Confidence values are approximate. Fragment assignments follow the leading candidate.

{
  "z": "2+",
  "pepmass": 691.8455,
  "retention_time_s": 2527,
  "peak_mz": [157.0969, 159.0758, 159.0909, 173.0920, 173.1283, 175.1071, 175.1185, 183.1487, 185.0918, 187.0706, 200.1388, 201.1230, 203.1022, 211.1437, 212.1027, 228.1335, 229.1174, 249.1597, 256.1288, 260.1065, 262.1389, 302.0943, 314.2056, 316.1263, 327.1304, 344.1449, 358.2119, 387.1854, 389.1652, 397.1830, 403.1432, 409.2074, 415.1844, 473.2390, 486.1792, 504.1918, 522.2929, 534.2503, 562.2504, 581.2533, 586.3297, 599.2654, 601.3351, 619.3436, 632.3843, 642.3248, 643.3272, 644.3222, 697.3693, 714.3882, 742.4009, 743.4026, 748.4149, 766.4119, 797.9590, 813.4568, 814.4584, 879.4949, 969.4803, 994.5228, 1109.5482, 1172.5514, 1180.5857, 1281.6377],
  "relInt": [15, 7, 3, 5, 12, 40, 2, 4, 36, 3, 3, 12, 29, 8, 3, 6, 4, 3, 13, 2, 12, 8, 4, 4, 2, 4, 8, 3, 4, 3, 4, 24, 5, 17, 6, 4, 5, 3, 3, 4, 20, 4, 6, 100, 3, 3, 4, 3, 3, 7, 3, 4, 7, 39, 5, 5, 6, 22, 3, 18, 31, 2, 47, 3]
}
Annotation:
262.1389,y2+
409.2074,y3+
522.2929,y4+
619.3436,y5+
766.4119,y6+
879.4949,y7+
994.5228,y8+
1109.5482,y9+
1180.5857,y10+
1281.6377,y11+
203.1022,b2+
389.1652,b4+
504.1918,b5+
601.3351,y5-H2O+
185.0918,b2-H2O+
256.1288,b3-H2O+
486.1792,b5-H2O+
599.2654,b6-H2O+
175.1071,a2+
159.0758,internal-AD-CO
173.0920,internal-TA
183.1487,internal-PL-CO
187.0706,internal-AD
201.1230,internal-DL-CO
211.1437,internal-PL
229.1174,internal-DL
344.1449,internal-DDL
358.2119,internal-LFP
403.1432,internal-TADD
415.1844,internal-ADDL
473.2390,internal-DLFP
Suggested sequence: TTADDLFPLFDK (very strong)
Formula: C64H95N13O21
Precursor error: -0.1 ppm
Share of listed intensity explained: 77%
Backbone bonds with an ion: 10 of 11

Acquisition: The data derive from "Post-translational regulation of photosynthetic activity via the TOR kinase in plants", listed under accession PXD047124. The material is from Nicotiana benthamiana. Sample conditions: material: leaf; treatment: AZD-8055 (TOR inhibitor); dose: 10 µM. The digesting enzyme was trypsin. These are HCD spectra acquired on Q Exactive.